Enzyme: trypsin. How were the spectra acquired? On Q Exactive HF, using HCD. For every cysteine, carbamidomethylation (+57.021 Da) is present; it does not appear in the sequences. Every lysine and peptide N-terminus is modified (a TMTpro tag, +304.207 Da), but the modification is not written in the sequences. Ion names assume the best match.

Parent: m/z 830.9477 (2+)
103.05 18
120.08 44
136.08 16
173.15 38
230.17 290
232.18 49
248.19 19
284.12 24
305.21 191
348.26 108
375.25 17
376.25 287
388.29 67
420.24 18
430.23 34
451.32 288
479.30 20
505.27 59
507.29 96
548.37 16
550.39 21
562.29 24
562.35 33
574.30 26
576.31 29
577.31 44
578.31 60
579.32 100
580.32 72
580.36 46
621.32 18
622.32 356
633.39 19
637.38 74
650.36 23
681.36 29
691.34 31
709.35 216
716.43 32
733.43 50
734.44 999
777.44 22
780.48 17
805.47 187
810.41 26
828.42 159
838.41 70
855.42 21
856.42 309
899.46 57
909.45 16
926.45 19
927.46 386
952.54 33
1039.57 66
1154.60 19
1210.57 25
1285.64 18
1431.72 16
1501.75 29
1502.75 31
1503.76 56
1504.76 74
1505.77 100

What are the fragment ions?
y1 451.32; y2 580.36; y3 637.38; y4 734.44; y5 805.47; y6 952.54; y7 1039.57; y8 1154.60; y9 1285.64; b1 376.25; b2 507.29; b3 622.32; b4 709.35; b5 856.42; b6 927.46; b9 1210.57; y2-18 562.35; y4-18 716.43; b4-18 691.34; b5-18 838.41; b6-18 909.45; a1 348.26; a2 479.30; a4 681.36; a5 828.42; a6 899.46; int. PGE 284.12; Imm-F 120.08; tag ion 305.21

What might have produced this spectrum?
AMDSFAPGEK 0.99